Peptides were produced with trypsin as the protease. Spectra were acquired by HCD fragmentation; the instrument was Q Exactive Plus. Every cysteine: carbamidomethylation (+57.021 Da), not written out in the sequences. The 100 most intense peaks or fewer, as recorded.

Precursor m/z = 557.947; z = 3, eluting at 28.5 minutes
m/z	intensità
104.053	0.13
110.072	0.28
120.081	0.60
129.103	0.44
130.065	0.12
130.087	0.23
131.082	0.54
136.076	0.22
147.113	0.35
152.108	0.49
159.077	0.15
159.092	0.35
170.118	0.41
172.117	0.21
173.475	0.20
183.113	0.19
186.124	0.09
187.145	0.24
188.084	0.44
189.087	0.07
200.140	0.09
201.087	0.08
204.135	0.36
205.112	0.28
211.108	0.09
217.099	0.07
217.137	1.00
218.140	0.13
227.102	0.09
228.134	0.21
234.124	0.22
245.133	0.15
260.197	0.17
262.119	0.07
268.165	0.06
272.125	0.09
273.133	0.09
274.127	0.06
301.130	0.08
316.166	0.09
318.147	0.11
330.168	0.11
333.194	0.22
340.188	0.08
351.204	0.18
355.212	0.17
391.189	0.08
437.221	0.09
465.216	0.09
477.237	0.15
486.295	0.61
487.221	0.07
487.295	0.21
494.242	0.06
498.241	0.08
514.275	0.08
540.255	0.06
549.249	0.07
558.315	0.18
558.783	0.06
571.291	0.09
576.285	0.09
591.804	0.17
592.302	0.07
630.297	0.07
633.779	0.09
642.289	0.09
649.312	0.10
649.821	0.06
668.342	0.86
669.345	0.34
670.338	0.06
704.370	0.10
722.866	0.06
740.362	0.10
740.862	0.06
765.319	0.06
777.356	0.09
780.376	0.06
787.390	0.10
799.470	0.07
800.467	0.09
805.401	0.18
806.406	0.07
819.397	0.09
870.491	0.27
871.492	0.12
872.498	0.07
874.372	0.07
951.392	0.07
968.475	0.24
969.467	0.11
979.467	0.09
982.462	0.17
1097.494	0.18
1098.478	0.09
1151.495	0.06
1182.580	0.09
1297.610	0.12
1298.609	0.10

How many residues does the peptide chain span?
The peptide has 13 residues.

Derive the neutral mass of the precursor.
It is 1670.819 Da, since (m/z − 1.00728) × 3 gives that value.

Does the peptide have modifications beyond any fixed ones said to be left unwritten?
Yes, the peptide carries hydroxyisobutyrylation on K5.

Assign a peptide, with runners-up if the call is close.
INFDK[+86.0368]YHPGYFGK (probable, 90%)

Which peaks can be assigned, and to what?
imm. H = 110.072, imm. F = 120.081, y1-H2O = 129.103, y1-NH3 = 130.087, imm. Y = 136.076, y1 = 147.113, y2-H2O = 186.124, a2 = 200.140, y2 = 204.135, b2-NH3 = 211.108, b2 = 228.134, internal PGY = 318.147, y3-H2O = 333.194, y3 = 351.204, internal PGYF = 465.216, internal FDK[+86.0368] = 477.237, b7-NH3^2+ = 494.242, y4 = 514.275, y5 = 571.291, y9^2+ = 591.804, y9^2+ isotope = 592.302, y10^2+ = 649.312, y6 = 668.342, y6 isotope = 669.345, b5 = 704.370, y7 = 805.401, y7 isotope = 806.406, y8 = 968.475, y9 = 1182.580, y10 = 1297.610, y10 isotope = 1298.609

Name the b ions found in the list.
b2 and b5.